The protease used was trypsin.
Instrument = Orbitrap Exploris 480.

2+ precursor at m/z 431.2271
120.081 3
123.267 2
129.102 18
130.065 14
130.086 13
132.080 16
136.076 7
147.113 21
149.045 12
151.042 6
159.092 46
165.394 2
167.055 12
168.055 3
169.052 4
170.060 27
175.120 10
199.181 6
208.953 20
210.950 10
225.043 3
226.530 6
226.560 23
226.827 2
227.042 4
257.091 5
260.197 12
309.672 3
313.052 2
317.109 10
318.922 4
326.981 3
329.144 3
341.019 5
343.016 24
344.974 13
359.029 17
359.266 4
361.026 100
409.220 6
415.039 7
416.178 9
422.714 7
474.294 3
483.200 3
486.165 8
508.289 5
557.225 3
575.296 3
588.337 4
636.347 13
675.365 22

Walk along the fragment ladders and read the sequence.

The precursor has m/z 431.2271 and charge 2+, which gives a neutral mass of 860.440 Da.

y series read C-terminus first; origin at water plus a proton (19.018):
y1 147.113: +128.095 = K
y2 260.197: +113.084 = L/I
y3 359.266: +99.069 = V
y4 474.294: +115.028 = D
y5 588.337: +114.043 = N
y6 675.365: +87.028 = S
Remainder from the last y ion to MH+: 186.08 = W

The peptide comes out as WSNDVLK, calculated mass 860.439 Da. These steps cannot tell L from I.

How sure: 0.99
Annotation:
y_1: 147.113
y_2: 260.197
y_3: 359.266
y_4: 474.294
y_5: 588.337
y_6: 675.365
y_1-H2O: 129.102
y_1-NH3: 130.086
b_4-NH3: 486.165
prec-NH3^2: 422.714
internal SND: 317.109
internal NDV: 329.144
internal SNDV: 416.178
Imm-W: 159.092